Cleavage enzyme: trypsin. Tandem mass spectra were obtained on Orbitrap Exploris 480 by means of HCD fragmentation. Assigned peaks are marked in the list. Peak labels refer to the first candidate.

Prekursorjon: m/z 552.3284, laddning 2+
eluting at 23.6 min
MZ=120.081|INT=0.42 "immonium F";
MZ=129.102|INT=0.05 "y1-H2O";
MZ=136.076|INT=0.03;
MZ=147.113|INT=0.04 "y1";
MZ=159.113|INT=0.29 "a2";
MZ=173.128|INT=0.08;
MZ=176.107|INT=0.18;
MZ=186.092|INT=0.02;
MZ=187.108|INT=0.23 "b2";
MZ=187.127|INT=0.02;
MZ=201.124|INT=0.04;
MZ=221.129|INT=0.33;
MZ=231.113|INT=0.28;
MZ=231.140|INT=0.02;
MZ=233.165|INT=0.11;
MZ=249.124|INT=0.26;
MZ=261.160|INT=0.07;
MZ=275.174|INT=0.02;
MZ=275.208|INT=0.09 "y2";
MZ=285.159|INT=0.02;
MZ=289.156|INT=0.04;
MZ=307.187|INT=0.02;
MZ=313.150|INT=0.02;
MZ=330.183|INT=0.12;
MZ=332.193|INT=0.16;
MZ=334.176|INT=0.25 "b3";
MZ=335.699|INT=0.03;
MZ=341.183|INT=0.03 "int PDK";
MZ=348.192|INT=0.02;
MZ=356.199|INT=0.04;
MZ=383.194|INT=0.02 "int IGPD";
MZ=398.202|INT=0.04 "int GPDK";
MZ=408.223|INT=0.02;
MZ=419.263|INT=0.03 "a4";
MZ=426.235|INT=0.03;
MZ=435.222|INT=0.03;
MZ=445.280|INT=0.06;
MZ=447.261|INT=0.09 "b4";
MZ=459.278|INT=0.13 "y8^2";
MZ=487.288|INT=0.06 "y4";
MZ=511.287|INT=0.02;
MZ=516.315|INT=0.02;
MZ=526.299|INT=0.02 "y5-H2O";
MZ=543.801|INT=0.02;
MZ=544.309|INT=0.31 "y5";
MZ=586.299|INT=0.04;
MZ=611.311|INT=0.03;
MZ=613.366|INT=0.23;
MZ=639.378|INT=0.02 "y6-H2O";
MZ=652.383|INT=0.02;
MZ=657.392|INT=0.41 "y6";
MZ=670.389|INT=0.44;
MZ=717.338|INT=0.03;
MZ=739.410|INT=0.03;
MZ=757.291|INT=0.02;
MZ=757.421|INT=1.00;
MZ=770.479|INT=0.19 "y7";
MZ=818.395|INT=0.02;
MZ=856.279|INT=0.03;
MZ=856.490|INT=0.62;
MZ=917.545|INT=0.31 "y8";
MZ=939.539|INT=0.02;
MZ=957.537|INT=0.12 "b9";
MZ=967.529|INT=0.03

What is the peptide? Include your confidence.
SVFIIGPDKK - secure
Likely also present: FTVSGPAIGGAK/2 at m/z 552.81, with b2 249.124, y4 332.193, b3 348.192, b4 435.222, y5 445.280, y6 516.315, y7 613.366, y8 670.389, y9 757.421, y10 856.490